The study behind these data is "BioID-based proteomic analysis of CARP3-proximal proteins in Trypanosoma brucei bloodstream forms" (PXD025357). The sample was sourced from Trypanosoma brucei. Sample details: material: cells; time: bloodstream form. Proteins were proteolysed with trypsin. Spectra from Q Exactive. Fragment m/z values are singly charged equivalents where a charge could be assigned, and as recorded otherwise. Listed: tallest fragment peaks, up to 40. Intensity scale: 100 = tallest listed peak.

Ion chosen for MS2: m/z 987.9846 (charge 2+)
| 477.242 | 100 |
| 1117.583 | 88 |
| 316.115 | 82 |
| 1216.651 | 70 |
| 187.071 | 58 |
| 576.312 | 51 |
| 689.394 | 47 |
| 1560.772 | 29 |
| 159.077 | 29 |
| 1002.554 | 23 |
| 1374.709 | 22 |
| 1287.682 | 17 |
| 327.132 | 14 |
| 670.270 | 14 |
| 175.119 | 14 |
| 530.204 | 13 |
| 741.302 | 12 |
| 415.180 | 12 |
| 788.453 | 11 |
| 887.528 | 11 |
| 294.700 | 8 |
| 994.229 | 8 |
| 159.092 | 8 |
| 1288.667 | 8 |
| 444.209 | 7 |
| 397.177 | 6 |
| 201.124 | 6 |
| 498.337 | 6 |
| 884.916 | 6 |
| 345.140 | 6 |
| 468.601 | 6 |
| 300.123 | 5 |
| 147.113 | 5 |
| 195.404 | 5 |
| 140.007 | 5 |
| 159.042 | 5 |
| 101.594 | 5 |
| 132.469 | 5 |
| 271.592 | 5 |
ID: DAEVDASAVDDVVLVGGSTR
Estimated confidence: 0.99
Alternatives: nothing close
PTMs: none
Molecular formula: C81H135N23O34
Theoretical neutral mass: 1973.9542 Da
Precursor mass error: +0.2 ppm
Share of listed intensity explained: 86%
Protein match: Heat shock 70 kDa protein, putative (Tb07.29K4.620, Q57VR7)
Position in protein: 323-342
Residues whose order the peaks leave open: D1-A2, G16-T19
Ion assignments: 159.077 a2, 175.119 y1, 187.071 b2, 316.115 b3, 345.140 internal DASA, 397.177 b4-H2O, 415.180 b4, 477.242 y5, 530.204 b5, 576.312 y6, 670.270 b7-H2O, 689.394 y7, 741.302 b8-H2O, 788.453 y8, 887.528 y9, 1002.554 y10, 1117.583 y11, 1216.651 y12, 1287.682 y13, 1374.709 y14, 1560.772 y16